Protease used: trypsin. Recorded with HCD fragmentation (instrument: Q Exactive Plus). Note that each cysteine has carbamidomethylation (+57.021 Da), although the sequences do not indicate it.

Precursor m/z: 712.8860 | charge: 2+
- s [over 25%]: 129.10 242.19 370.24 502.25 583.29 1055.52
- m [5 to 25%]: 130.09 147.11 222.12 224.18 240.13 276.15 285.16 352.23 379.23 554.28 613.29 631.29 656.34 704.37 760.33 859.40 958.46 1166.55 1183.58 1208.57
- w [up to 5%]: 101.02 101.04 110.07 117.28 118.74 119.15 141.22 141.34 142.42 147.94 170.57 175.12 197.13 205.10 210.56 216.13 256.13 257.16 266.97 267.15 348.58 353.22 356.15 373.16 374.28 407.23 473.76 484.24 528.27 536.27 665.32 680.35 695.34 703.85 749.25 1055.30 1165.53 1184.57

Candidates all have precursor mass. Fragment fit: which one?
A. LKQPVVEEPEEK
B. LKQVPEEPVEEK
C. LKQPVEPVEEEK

Candidate A. For the b and y ions, the match counts are 13 for A, 9 for B and 10 for C.

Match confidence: 99%
Peak labels: 129.10 (y(1)-18), 130.09 (y(1)-17), 147.11 (y(1)), 197.13 (PV internal), 224.18 (b(2)-18), 242.19 (b(2)), 257.16 (KQ internal), 276.15 (y(2)), 352.23 (b(3)-18), 353.22 (b(3)-17), 356.15 (EEP internal), 370.24 (b(3)), 484.24 (y(4)-18), 502.25 (y(4)), 528.27 (y(9)^2), 554.28 (PVVEE internal), 583.29 (y(10)-18^2), 613.29 (y(5)-18), 631.29 (y(5)), 656.34 (y(11)^2), 704.37 (precursor-17^2), 760.33 (y(6)), 859.40 (y(7)), 958.46 (y(8)), 1055.52 (y(9)), 1166.55 (y(10)-17), 1183.58 (y(10))